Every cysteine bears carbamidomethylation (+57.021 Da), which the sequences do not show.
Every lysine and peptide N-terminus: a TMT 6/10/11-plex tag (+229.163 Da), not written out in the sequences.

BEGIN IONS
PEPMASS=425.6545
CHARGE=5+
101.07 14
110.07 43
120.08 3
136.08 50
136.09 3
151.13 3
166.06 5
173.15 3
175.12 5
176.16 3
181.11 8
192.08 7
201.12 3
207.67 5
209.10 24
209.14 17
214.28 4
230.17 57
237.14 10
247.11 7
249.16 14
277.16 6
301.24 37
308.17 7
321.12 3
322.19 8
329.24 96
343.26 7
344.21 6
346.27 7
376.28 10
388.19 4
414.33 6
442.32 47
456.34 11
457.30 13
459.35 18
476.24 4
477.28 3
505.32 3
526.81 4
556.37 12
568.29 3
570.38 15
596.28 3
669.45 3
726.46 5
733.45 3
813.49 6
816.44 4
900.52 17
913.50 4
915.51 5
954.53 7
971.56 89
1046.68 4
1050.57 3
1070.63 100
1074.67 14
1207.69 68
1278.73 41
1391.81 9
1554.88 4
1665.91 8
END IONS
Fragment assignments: 175.12 y1 +R, 726.46 y4 +HKG, 813.49 y5 +S, 900.52 y6 +S, 971.56 y7 +A, 1070.63 y8 +V, 1207.69 y9 +H, 1278.73 y10 +A, 1391.81 y11 +L, 1554.88 y12 +Y, 329.24 b1 +V, 442.32 b2 +I, 570.38 b3 +Q, 733.45 b4 +Y, 954.53 y7-NH3, 477.28 y7-H2O++, 526.81 y8-H2O++, 1665.91 y13-NH3, 301.24 a1, 414.33 a2, 181.11 internal AH-CO, 209.10 internal AH, 209.14 internal HV-CO, 237.14 internal HV, 249.16 internal YL-CO, 277.16 internal YL, 308.17 internal AHV, 322.19 internal LAH, 101.07 imm. Q, 110.07 imm. H, 136.08 imm. Y, 230.17 cleaved tag
Peptide: VIQYLAHVASSHKGR [very high]
Modifications: only the fixed ones; Chemical formula: C90[13C]8H160N26[15N]2O24; Calculated mass: 2123.2369 Da; Intensity explained: 82%; Backbone bonds with an ion: 12 of 14; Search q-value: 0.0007; Protein: Myosin-10 (MYH10, P35580); Precursor neutral mass: 2123.236 Da; Stretches of unproven order: H12-G14

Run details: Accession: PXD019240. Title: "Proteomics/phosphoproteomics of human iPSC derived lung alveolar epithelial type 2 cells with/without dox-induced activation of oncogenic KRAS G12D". Taxonomy: Homo sapiens. The protease here was trypsin. Data acquired on Q Exactive HF-X. Multiply charged fragments may be listed at their singly charged m/z, since the data were charge-deconvoluted.